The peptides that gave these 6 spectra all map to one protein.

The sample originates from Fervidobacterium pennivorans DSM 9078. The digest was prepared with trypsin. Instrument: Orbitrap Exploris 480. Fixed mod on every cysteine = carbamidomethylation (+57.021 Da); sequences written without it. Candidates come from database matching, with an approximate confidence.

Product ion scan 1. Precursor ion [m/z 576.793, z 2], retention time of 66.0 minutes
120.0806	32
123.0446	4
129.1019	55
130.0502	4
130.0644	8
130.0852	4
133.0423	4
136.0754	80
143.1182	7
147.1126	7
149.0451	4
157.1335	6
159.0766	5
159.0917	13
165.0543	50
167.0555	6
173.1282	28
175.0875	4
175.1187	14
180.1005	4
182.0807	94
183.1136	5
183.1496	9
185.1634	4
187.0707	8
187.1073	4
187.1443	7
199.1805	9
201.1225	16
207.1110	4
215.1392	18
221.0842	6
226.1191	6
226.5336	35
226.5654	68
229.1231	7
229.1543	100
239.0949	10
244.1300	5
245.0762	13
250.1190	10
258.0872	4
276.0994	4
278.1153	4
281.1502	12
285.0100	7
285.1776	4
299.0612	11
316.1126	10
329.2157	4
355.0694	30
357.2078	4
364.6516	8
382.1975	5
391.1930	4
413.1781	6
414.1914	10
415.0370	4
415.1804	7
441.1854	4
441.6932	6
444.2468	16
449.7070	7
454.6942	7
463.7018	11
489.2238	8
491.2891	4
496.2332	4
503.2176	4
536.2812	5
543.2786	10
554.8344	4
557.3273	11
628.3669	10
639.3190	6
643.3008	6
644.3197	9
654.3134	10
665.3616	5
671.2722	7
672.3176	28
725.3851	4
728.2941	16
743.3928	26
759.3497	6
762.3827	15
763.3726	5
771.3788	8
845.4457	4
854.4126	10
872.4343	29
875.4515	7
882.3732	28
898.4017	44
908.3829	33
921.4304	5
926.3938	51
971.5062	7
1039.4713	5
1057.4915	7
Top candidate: SIKDIADEVY
Confidence in the match: 99%
Assignments: 136.0754 (immonium Y), 173.1282 (a2), 182.0807 (y1), 183.1136 (b2-H2O), 201.1225 (b2), 281.1502 (y2), 316.1126 (int. ADE), 329.2157 (b3), 415.1804 (int. DIAD), 444.2468 (b4), 557.3273 (b5), 628.3669 (b6), 725.3851 (b7-H2O), 743.3928 (b7), 854.4126 (b8-H2O), 872.4343 (b8), 971.5062 (b9)

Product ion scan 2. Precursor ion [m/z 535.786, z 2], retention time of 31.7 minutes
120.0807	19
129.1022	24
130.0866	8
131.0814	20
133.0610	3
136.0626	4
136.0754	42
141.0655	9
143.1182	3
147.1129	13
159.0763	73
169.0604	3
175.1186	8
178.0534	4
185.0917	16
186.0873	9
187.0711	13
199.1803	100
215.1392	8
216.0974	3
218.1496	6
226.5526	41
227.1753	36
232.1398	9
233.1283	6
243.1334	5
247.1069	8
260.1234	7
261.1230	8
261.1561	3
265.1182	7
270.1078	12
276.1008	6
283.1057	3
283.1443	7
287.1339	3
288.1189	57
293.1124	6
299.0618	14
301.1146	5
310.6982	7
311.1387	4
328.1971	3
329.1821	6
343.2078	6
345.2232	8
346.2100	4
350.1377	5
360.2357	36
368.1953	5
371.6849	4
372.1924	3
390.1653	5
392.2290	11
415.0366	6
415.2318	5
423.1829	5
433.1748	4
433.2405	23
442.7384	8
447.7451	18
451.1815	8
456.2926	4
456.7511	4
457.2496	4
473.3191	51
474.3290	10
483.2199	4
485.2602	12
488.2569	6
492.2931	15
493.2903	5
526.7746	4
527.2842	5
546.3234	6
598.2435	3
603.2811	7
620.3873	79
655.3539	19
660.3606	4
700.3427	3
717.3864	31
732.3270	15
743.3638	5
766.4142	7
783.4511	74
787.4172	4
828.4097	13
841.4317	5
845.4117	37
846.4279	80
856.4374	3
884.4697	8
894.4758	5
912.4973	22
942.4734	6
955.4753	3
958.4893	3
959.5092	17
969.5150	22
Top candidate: TGEYFIGRK
Confidence in the match: 99%
Assignments: 120.0807 (immonium F), 129.1022 (y1-H2O), 130.0866 (y1-NH3), 131.0814 (a2), 136.0754 (immonium Y), 141.0655 (b2-H2O), 147.1129 (y1), 159.0763 (b2), 169.0604 (int. GE-H2O), 187.0711 (int. GE), 260.1234 (a3), 265.1182 (int. EY-CO), 270.1078 (b3-H2O), 283.1443 (int. YF-CO), 288.1189 (b3), 293.1124 (int. EY), 310.6982 (y5 2+), 311.1387 (int. YF), 343.2078 (y3-NH3), 360.2357 (y3), 392.2290 (y6 2+), 433.1748 (b4-H2O), 447.7451 (y7-H2O 2+), 451.1815 (b4), 456.2926 (y4-NH3), 456.7511 (y7 2+), 473.3191 (y4), 485.2602 (y8 2+), 526.7746 (precursor-H2O 2+), 620.3873 (y5), 783.4511 (y6), 894.4758 (y7-H2O), 912.4973 (y7), 969.5150 (y8)

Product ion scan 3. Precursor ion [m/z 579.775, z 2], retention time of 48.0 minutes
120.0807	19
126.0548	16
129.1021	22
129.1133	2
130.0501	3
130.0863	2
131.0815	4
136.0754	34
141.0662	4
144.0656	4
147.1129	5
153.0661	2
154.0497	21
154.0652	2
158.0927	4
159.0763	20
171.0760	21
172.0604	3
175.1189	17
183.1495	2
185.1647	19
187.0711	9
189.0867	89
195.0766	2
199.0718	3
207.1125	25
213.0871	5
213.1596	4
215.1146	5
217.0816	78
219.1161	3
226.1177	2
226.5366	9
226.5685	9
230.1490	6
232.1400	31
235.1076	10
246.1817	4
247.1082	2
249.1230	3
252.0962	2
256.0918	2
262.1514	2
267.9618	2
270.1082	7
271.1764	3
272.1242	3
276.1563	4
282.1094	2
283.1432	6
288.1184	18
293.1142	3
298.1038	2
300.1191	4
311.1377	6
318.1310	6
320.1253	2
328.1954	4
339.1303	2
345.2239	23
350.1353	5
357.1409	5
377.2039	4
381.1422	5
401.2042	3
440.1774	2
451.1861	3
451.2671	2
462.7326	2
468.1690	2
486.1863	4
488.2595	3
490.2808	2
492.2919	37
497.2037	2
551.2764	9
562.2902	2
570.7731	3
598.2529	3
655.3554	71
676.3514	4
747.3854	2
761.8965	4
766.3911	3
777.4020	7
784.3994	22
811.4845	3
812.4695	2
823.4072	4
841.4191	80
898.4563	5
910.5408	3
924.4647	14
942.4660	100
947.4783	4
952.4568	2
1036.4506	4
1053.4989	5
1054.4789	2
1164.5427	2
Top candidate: SETGEYFIGR
Confidence in the match: 99%
Assignments: 120.0807 (immonium F), 129.1133 (immonium R), 131.0815 (int. TG-CO), 136.0754 (immonium Y), 141.0662 (int. TG-H2O), 158.0927 (y1-NH3), 159.0763 (int. TG), 175.1189 (y1), 187.0711 (int. GE), 189.0867 (a2), 199.0718 (b2-H2O), 215.1146 (y2-NH3), 217.0816 (b2), 232.1400 (y2), 270.1082 (int. ETG-H2O), 283.1432 (int. YF-CO), 288.1184 (int. ETG), 293.1142 (int. EY), 300.1191 (b3-H2O), 311.1377 (int. YF), 318.1310 (b3), 328.1954 (y3-NH3), 345.2239 (y3), 350.1353 (int. GEY), 357.1409 (b4-H2O), 440.1774 (int. EYF), 462.7326 (y8-H2O 2+), 486.1863 (b5-H2O), 492.2919 (y4), 497.2037 (int. GEYF), 570.7731 (precursor-H2O 2+), 655.3554 (y5), 766.3911 (y6-H2O), 784.3994 (y6), 823.4072 (y7-H2O), 841.4191 (y7), 924.4647 (y8-H2O), 942.4660 (y8), 1053.4989 (y9-H2O), 1054.4789 (y9-NH3)

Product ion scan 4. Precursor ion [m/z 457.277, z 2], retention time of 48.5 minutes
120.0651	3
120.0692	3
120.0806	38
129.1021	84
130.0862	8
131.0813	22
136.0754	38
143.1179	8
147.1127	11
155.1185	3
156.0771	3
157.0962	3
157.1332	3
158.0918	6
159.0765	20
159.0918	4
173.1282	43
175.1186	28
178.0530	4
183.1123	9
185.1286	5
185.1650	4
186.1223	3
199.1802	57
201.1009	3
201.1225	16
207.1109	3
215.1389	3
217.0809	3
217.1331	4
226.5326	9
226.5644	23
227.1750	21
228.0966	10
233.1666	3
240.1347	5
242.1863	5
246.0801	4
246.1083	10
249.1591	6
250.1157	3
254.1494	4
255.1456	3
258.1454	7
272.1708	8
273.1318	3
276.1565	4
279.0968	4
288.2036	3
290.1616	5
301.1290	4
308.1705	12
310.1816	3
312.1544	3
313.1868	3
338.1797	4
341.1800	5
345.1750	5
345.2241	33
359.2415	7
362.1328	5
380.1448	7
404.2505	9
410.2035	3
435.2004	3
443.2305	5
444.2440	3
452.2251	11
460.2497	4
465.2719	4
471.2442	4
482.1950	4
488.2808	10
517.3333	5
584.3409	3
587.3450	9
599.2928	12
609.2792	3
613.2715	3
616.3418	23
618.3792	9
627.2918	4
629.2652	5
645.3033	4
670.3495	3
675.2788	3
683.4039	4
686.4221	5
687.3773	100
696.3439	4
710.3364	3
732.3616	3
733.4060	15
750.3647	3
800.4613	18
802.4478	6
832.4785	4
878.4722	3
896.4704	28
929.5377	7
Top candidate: ILAGVDGIR
Confidence in the match: 99%
Assignments: 158.0918 (y1-NH3), 175.1186 (y1), 199.1802 (a2), 227.1750 (b2), 288.2036 (y2), 345.2241 (y3), 460.2497 (y4), 616.3418 (y6), 670.3495 (y7-NH3), 687.3773 (y7), 800.4613 (y8)

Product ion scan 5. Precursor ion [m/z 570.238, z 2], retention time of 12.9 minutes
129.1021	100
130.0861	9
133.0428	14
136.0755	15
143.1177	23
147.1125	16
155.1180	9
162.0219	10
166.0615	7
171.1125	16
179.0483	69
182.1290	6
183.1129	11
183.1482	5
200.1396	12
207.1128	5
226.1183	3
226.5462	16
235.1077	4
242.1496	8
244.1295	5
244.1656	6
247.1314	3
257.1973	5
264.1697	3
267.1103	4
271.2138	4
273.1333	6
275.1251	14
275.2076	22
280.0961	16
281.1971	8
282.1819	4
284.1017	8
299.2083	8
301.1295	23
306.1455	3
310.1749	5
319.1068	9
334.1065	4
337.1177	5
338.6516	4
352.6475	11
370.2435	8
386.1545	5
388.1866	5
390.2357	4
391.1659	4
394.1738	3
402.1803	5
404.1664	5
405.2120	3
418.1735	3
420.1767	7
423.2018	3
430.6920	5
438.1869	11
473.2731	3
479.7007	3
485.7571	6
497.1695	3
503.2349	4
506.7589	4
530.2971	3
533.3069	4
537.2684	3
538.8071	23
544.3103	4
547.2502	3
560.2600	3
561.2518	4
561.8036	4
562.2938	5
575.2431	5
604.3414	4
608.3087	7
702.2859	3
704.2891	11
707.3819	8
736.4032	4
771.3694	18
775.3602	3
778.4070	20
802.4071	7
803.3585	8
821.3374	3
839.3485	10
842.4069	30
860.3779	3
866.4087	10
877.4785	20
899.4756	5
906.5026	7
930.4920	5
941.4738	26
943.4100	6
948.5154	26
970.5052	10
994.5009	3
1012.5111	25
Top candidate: YHHHEVGTC
Confidence in the match: 99%
Assignments: 133.0428 (immonium C(cam)), 136.0755 (immonium Y), 179.0483 (y1), 273.1333 (a2), 280.0961 (y2), 301.1295 (b2), 319.1068 (y3-H2O), 337.1177 (y3), 352.6475 (b5 2+), 386.1545 (int. HHE-H2O), 402.1803 (b6 2+), 404.1664 (int. HHE), 418.1735 (y4-H2O), 420.1767 (y7 2+), 430.6920 (b7 2+), 438.1869 (b3), 479.7007 (y8-H2O 2+), 503.2349 (int. HHEV), 547.2502 (a4), 575.2431 (b4), 702.2859 (y6), 704.2891 (b5), 775.3602 (a6), 803.3585 (b6), 821.3374 (y7-H2O), 839.3485 (y7), 860.3779 (b7), 943.4100 (b8-H2O)

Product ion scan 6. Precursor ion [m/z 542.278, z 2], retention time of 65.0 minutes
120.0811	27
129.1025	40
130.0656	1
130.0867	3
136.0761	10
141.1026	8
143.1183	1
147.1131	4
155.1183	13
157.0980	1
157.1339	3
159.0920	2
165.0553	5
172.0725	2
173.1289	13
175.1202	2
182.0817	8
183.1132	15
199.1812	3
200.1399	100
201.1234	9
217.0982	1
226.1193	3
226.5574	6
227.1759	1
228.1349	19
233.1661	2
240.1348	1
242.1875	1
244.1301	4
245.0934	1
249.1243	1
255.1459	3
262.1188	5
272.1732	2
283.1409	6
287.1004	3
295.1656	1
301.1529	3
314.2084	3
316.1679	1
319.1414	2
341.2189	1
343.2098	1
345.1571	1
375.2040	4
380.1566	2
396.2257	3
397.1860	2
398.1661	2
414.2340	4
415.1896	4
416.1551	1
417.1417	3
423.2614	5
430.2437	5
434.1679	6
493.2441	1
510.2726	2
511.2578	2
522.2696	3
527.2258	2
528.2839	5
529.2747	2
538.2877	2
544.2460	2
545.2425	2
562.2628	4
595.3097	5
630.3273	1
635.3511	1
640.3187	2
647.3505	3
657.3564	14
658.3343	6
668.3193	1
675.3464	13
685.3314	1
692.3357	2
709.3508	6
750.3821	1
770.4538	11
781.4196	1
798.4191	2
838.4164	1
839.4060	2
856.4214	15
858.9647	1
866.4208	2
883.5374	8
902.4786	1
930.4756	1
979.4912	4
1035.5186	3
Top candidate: NIFNGDKLY
Confidence in the match: 99%
Assignments: 120.0811 (immonium F), 136.0761 (immonium Y), 182.0817 (y1), 200.1399 (a2), 228.1349 (b2), 287.1004 (int. NGD), 295.1656 (y2), 301.1529 (int. GDK), 319.1414 (int. FNG), 375.2040 (b3), 414.2340 (int. GDKL), 423.2614 (y3), 434.1679 (int. FNGD), 538.2877 (y4), 595.3097 (y5), 709.3508 (y6), 838.4164 (y7-H2O), 856.4214 (y7), 902.4786 (b8)

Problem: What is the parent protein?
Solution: Glutamine synthetase, type I (Ferpe_1870, H9UEH6).

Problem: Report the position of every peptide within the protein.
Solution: SIKDIADEVY (114-123), SETGEYFIGR (159-168), TGEYFIGRK (161-169), YHHHEVGTC (201-209), NIFNGDKLY (272-280), ILAGVDGIR (368-376).

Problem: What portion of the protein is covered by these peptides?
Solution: In residues: 48 of 456, or 11%.